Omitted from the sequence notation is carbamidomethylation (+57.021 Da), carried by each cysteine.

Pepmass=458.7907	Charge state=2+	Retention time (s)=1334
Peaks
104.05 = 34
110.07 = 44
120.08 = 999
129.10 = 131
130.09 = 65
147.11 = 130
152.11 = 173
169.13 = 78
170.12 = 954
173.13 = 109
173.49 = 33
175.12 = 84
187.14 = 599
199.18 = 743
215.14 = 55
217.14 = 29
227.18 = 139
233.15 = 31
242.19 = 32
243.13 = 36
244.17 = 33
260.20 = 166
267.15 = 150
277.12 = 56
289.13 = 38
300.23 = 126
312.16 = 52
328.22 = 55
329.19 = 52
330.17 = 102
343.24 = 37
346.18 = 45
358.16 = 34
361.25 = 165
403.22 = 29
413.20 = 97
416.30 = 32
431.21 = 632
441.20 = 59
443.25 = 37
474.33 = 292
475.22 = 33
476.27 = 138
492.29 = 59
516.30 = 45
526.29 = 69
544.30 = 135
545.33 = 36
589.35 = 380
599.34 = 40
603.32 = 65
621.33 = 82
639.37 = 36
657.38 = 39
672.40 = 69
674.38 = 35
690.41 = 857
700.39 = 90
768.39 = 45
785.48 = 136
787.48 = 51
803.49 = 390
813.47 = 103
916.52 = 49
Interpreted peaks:
147.11,y1
260.20,y2
474.33,y3
589.35,y4
690.41,y5
803.49,y6
227.18,b2
328.22,b3
443.25,b4
657.38,b5
129.10,y1-H2O
130.09,y1-NH3
242.19,y2-H2O
672.40,y5-H2O
785.48,y6-H2O
639.37,b5-H2O
199.18,a2
300.23,a3
312.16,internal LTD-H2O
330.17,internal LTD
413.20,internal TDK(hib)-H2O
431.21,internal TDK(hib)
544.30,internal LTDK(hib)
Top hit: ILTDK(hib)LK (strong)
Mods: hydroxyisobutyrylation on K5; Precursor error: +3.0 ppm; Bond coverage: 6 of 6; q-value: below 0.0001

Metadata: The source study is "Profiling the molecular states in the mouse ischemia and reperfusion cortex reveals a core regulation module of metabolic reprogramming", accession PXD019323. In terms of species, the sample is from Mus musculus. The digesting enzyme was trypsin. Data were collected with HCD fragmentation on Q Exactive Plus.